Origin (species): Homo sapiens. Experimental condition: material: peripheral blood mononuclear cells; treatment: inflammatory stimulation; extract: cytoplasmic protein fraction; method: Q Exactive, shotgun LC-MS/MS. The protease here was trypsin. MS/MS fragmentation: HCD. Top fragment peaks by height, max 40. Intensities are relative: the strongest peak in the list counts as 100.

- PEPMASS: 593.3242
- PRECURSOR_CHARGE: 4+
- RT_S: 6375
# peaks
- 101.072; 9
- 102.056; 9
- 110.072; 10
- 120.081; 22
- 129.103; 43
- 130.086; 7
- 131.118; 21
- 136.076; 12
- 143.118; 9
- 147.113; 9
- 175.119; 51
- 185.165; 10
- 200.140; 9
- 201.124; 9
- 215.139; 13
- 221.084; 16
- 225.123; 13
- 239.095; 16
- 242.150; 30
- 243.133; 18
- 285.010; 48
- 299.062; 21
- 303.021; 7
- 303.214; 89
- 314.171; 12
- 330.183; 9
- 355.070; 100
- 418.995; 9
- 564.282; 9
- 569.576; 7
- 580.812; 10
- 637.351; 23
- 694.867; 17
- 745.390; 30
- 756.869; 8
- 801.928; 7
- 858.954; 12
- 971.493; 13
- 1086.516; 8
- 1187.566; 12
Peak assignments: {"175.119": "y1", "303.214": "y2", "580.812": "y9 2+", "637.351": "y10 2+", "694.867": "y11 2+", "745.390": "y12 2+", "801.928": "y13 2+", "858.954": "y14 2+", "242.150": "b2", "225.123": "b2-NH3", "314.171": "int. LEA", "101.072": "immonium Q", "102.056": "immonium E"}
Interpretation: LQLEAVNITDLSENRKQDKR
Estimated confidence: 90%
Other candidates: none found
Modifications: none
Chemical formula: C99H172N32O35
Calculated monoisotopic mass: 2369.2663 Da
Matched intensity: 40%
Cleavages seen: 9 of 19
Observed mass: 2369.268 Da
Residues whose order the peaks leave open: L1-Q2, L3-V6, S12-D18